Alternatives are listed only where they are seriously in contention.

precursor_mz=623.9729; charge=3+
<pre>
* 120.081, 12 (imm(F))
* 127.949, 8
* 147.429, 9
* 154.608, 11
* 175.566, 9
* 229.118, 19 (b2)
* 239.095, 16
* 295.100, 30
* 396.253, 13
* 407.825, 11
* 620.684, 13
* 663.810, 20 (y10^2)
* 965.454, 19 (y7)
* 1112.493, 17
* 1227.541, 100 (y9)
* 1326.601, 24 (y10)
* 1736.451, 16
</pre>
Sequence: LDTTLVDFTDMKWER
Probability: 90%
Other possibilities: none
PTMs: none
Elemental formula: C83H128N20O27S
Theoretical neutral mass: 1868.8978 Da
Measured neutral mass: 1868.897 Da

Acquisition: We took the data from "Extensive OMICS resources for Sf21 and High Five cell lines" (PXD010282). Species in the dataset: Spodoptera frugiperda and Trichoplusia ni. Sample conditions: strain: High Five; material: cells; extract: tryptic peptides, high pH reversed-phase prefractionated; method: MaxQuant Andromeda peak list, HCD FTMS. Digestion enzyme: trypsin. The peak lists were processed by MaxQuant, which moves fragments of known charge to their 1+ m/z.